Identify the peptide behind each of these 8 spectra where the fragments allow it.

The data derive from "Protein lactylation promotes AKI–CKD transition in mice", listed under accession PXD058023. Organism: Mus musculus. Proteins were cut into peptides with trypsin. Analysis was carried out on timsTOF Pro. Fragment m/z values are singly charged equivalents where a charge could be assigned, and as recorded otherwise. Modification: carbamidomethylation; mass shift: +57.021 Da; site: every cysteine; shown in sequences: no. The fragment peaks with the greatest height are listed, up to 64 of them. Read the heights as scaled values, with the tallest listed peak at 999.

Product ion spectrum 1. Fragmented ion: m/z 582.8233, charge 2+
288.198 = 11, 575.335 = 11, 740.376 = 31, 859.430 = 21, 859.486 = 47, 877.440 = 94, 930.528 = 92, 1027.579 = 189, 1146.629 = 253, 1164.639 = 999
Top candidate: HPALEK[+86.0368]DIR
How sure: 85%
Runners-up: none of these - 15%
Mods: hydroxyisobutyrylation on K6
Intensity explained: 85%
Ion assignments: y2 288.20 | internal-PALEK[+86.0368]D 740.38 | b7-H2O 859.43 | y6 859.49 | b7 877.44 | y7 930.53 | y8 1027.58 | parent 1164.64

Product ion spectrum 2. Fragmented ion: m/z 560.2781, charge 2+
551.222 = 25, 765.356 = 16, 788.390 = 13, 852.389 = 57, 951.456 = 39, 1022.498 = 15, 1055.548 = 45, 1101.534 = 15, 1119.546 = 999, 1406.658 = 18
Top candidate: PAVSK[+86.0368]GDGM[+15.9949]R
How sure: 40%
Runners-up: none of these - 60%
Ion assignments: y5 551.22 | y6 765.36 | y7-CH4SO 788.39 | y7 852.39 | y8 951.46 | y9 1022.50 | parent 1119.55

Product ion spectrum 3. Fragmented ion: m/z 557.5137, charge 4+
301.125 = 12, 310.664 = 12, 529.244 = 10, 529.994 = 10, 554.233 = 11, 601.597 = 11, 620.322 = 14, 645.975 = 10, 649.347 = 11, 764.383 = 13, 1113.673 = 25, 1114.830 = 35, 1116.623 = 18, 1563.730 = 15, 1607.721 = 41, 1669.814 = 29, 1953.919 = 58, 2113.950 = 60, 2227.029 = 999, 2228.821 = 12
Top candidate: LCQK[+86.0368]FGEYHKDDPNSFR
How sure: 20%
Runners-up: LCQKFGEYHK[+86.0368]DDPNSFR - 15%; none of these - 65%
Ion assignments (best match): y5++ 310.66 | y16++++ 529.24 | y5 620.32 | b12 1607.72 | y15 1953.92 | y16 2113.95 | parent 2227.03

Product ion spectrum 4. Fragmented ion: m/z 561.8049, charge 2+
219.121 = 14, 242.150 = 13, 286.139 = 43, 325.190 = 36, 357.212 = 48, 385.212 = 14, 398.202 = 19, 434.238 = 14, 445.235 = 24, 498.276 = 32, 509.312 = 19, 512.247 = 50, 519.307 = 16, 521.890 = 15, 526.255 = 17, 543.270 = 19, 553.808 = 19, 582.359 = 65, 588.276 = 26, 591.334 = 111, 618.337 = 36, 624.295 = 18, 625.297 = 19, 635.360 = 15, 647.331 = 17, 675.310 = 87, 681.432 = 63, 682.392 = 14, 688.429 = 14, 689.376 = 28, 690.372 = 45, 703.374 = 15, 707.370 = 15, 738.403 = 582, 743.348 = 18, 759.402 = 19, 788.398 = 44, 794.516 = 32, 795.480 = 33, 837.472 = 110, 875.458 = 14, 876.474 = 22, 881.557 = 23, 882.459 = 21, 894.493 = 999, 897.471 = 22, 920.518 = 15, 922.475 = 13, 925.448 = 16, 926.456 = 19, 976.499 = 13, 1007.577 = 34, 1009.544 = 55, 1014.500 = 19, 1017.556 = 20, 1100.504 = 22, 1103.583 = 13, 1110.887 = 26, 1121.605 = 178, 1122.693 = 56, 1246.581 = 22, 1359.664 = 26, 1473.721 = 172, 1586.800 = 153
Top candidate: DIGVFK[+86.0368]ETK
How sure: 80%
Runners-up: DIGVFKETK[+86.0368] - 5%; none of these - 15%
Ion assignments (best match): b3 286.14 | a4 357.21 | b4 385.21 | y4 591.33 | y5 738.40 | y6 837.47 | b7 875.46 | y7 894.49 | b8 976.50 | y8 1007.58

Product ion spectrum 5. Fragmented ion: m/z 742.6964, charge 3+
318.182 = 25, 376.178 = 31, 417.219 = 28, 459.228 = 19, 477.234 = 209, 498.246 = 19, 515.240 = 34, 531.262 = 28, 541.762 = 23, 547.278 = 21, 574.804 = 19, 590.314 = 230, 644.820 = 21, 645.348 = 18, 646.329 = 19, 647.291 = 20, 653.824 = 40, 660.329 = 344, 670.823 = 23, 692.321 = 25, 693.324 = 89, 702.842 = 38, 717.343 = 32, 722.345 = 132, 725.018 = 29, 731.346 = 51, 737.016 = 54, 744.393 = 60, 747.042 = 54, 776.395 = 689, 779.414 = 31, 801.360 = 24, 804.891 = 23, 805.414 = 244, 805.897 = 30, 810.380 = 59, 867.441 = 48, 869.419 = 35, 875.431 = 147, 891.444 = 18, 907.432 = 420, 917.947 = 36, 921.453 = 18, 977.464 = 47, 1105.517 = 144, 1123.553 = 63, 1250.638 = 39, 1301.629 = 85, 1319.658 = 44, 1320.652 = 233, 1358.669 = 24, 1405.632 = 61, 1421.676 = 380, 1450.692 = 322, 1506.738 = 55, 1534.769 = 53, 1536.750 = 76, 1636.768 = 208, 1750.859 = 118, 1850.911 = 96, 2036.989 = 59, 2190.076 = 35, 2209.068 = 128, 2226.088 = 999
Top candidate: unidentified

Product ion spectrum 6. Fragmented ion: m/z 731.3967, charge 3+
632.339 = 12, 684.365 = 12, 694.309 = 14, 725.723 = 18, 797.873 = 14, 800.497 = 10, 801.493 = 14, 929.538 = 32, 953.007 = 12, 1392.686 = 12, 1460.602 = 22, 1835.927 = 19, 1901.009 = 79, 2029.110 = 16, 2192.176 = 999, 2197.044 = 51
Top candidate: YKDGTELELK[+86.0368]ESDIKPLK
How sure: 35%
Runners-up: none of these - 65%
Ion assignments: b10++ 632.34 | b6 694.31 | parent-NH3+++ 725.72 | b13++ 797.87 | y7 800.50 | y8 929.54 | b11 1392.69 | b15 1835.93 | y16 1901.01 | y17 2029.11 | parent 2192.18

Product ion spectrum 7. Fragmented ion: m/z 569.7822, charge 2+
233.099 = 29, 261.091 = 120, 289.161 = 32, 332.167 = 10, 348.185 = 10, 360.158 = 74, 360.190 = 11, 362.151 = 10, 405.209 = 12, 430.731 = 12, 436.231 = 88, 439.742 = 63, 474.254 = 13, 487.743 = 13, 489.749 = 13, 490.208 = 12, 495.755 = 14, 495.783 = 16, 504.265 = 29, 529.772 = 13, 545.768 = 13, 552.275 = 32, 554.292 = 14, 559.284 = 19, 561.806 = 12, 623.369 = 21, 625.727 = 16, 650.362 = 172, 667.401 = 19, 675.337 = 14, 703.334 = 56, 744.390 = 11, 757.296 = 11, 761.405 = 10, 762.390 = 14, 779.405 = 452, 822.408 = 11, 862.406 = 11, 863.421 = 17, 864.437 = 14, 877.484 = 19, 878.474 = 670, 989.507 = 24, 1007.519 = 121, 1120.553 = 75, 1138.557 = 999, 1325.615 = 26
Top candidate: MEVEK[+86.0368]FNR
How sure: 90%
Runners-up: n/a
Mods: hydroxyisobutyrylation on K5
Intensity explained: 86%
Ion assignments: a2 233.10 | b2 261.09 | y2 289.16 | a3 332.17 | b3 360.16 | y6-H2O++ 430.73 | y3 436.23 | y6++ 439.74 | y7-NH3++ 495.76 | y7++ 504.27 | y4 650.36 | a5 675.34 | b5 703.33 | y5 779.41 | y6 878.47 | y7-H2O 989.51 | y7 1007.52 | parent 1138.56

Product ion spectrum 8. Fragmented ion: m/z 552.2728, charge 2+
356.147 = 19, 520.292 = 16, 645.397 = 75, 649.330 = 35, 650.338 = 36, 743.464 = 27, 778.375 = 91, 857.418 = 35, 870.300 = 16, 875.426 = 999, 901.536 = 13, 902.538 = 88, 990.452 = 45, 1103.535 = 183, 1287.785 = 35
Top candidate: LDPEEMK[+86.0368]R
How sure: 90%
Runners-up: n/a
Mods: hydroxyisobutyrylation on K7
Intensity explained: 83%
Ion assignments: internal-PEE 356.15 | y3 520.29 | y4 649.33 | y5 778.38 | y6-H2O 857.42 | y6 875.43 | y7 990.45 | parent 1103.54